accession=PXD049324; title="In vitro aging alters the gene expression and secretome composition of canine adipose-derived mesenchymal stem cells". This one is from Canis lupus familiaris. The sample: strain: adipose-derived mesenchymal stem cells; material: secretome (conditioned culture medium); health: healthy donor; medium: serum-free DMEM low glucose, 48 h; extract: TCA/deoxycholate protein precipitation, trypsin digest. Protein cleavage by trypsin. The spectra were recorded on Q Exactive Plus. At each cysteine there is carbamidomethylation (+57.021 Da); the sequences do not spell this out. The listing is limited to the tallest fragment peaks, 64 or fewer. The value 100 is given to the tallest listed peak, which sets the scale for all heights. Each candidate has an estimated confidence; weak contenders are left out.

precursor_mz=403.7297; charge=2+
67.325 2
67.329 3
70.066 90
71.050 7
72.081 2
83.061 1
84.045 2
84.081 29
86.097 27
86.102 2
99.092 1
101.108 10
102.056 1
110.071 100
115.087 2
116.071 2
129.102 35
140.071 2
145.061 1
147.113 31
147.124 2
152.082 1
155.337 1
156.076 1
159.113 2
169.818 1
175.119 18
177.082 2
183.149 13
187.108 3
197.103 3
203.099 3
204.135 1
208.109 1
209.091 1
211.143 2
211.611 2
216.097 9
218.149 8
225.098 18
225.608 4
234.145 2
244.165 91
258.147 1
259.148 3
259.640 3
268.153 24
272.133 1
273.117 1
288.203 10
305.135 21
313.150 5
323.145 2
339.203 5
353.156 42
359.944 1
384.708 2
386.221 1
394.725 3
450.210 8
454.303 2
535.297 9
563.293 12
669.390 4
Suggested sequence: HSQPIPK
Estimated confidence: high, 98%
Chemical formula: C36H59N11O10
Monoisotopic mass: 805.4446 Da
Share of listed intensity explained: 79%
Bond coverage: 6 of 6
Fragment annotation:
ion	m/z
immonium P	70.066
immonium Q-NH3	84.045
immonium K-NH3	84.081
immonium L/I	86.097
immonium K	101.108
immonium H	110.071
y1-H2O+	129.102
y1+	147.113
int PI-CO	183.149
a2+	197.103
int PI	211.143
int SQ	216.097
b2+	225.098
b4++	225.608
y2+	244.165
int SQP	313.150
int QPI	339.203
b3+	353.156
prec-H2O++	394.725
b4+	450.210
y4+	454.303
a5+	535.297
b5+	563.293
y6+	669.390